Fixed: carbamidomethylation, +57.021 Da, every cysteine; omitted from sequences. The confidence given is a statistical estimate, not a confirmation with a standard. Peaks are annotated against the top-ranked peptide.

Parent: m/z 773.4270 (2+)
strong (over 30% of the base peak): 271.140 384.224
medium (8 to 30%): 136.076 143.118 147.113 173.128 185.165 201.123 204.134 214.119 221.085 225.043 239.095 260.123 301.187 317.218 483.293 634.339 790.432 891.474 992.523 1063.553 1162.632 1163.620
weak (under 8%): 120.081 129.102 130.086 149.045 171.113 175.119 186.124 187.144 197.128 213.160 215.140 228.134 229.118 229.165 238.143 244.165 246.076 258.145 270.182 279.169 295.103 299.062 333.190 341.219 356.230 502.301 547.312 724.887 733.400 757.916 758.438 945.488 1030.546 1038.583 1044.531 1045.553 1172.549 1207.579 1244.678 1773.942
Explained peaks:
ion	m/z
y1-H2O	129.102
y1-NH3	130.086
internal GI-CO	143.118
y1	147.113
internal GI	171.113
internal IV-CO	185.165
a2	186.124
y2	204.134
internal IV	213.160
b2	214.119
internal TGV	258.145
internal TTG	260.123
internal VGI	270.182
b3	271.140
y3	317.218
internal GIVA	341.219
a4	356.230
b4	384.224
b5	483.293
y5	547.312
y6	634.339
y8	790.432
y9	891.474
y10	992.523
y11-H2O	1045.553
y11	1063.553
y12	1162.632
Peptide matches:
* [+43.0058]-AVGIVATTGVSTEIGK, strong
Elemental formula: C66H116N18O24; Bonds covered: 12 of 15; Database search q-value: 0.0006; Organism: Mus musculus; Stretches of unproven order: A1-V2, G9-V10, T12-E13

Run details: Source species: Mus musculus. The sample: strain: C57BL/6; material: knee joint cartilage; health: osteoarthritis (anterior cruciate ligament transection). The enzyme used for digestion was trypsin. The experiment used Q Exactive HF as its mass spectrometer.